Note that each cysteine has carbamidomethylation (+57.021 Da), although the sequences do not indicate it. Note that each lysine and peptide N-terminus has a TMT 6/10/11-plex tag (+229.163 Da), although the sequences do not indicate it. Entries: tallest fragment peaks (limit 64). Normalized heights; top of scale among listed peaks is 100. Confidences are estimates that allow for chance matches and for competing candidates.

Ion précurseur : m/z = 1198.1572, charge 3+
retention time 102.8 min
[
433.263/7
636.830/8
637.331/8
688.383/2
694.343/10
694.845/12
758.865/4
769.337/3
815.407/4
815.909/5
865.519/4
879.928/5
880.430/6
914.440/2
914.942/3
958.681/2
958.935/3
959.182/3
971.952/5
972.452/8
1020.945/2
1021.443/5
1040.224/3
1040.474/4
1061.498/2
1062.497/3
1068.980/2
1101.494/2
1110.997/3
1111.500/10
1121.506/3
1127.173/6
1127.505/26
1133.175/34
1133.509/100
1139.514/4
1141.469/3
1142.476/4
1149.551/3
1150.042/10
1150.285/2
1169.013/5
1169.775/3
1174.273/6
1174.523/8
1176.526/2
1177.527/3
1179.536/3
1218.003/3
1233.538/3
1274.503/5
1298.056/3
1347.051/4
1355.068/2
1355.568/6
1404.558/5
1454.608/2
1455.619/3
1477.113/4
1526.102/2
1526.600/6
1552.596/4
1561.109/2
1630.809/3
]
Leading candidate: KYDYEDDEIES(+79.97)DYDDEEDQDS(+79.97)K
Match probability: 99%
Other possibilities: none in contention
Calculated mass: 3591.4471 Da; Share of listed intensity explained: 35%; Bond coverage: 8 of 21; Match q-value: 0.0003; Protein: Transcription elongation factor SPT6, putative (PF3D7_1406200, Q8IM32); Position in protein: 513-534; Observed mass: 3591.450 Da; Order not shown by the fragments: K1-D3, Y4-D6, S11-D12, Y13-D14, D15-K22
Fragment ions: 433.263 (b3 2+); 636.830 (b6 2+); 637.331 (b6 2+ isotope); 688.383 (y4-H3PO4); 694.343 (b7 2+); 694.845 (b7 2+ isotope); 758.865 (b8 2+); 769.337 (y4-NH3); 815.407 (b9 2+); 815.909 (b9 2+ isotope); 865.519 (b3); 879.928 (b10 2+); 880.430 (b10 2+ isotope); 914.440 (b11-H3PO4 2+); 914.942 (b11-H3PO4 2+ isotope); 971.952 (b12-H3PO4 2+); 972.452 (b12-H3PO4 2+ isotope); 1020.945 (b12 2+); 1021.443 (b12 2+ isotope); 1061.498 (y7-H3PO4); 1062.497 (y7-H3PO4 isotope); 1110.997 (b14-H3PO4 2+); 1141.469 (y7-H2O); 1142.476 (y7-H2O isotope); 1176.526 (y8-H3PO4); 1177.527 (y8-H3PO4 isotope); 1274.503 (y8); 1355.068 (b18-H3PO4 2+); 1355.568 (b18-H3PO4 2+ isotope); 1454.608 (y10-H3PO4); 1455.619 (y10-H3PO4 isotope); 1552.596 (y10)

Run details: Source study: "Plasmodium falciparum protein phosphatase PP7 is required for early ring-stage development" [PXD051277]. Sampled organism(s): Plasmodium falciparum 3D7. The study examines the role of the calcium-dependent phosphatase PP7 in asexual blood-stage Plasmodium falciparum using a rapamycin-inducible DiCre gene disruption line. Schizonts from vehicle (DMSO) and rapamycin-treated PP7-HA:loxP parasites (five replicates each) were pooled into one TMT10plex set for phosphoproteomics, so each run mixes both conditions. Recorded for this sample: strain: 3D7 DiCre PP7-HA:loxP; material: schizonts (saponin-lysed parasite pellet); medium: RPMI 1640 with Albumax II in human erythrocytes; extract: SMOAC phosphopeptide enrichment, basic reversed-phase fractionation; tmt channels: vehicle (DMSO) vs rapamycin-induced PP7 disruption, 5 each; fraction: fraction 4. enzyme=trypsin. Precursors were fragmented using CID; instrument: Orbitrap Eclipse.